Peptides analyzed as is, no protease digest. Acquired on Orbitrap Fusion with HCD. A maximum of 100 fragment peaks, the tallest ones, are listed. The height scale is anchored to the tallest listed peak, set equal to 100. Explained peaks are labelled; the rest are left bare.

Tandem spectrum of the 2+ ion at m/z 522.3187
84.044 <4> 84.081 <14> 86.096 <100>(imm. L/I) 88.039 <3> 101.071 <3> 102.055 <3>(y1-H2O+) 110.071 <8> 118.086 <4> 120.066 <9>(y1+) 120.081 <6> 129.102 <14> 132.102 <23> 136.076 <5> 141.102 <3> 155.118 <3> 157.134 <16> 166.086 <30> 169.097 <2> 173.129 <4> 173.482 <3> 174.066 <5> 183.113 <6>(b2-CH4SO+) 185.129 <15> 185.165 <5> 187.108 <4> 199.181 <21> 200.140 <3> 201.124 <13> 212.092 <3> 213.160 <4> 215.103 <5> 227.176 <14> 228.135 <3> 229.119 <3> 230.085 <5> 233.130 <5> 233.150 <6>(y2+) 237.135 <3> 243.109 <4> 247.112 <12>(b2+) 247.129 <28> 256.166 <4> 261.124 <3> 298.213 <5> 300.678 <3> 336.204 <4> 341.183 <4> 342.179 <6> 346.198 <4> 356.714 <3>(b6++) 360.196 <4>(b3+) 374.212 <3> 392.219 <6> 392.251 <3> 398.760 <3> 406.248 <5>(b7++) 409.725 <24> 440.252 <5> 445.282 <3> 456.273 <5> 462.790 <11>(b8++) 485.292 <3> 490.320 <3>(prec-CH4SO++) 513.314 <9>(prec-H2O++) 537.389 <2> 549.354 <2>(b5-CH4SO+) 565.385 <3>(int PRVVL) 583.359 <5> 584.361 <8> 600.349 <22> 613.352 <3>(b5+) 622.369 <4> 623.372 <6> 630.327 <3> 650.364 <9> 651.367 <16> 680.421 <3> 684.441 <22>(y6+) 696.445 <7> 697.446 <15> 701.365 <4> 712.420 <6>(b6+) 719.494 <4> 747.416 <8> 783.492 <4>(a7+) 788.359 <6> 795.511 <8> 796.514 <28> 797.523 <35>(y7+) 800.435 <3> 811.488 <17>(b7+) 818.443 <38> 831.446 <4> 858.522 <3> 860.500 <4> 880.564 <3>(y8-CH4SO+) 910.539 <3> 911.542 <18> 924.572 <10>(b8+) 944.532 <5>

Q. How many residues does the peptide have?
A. The peptide has 9 residues.

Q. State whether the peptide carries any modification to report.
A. Yes. Mods: oxidation on M2.

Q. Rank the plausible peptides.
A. VM[+15.9949]LPRVVLT, almost certain, 99%
Likely also present: KLNQVLVDI (2+), giving y1+ 132.102; y2+ 247.129; y3+ 346.198; b5+ 583.359; b6+ 696.445; b7+ 795.511; b8+ 910.539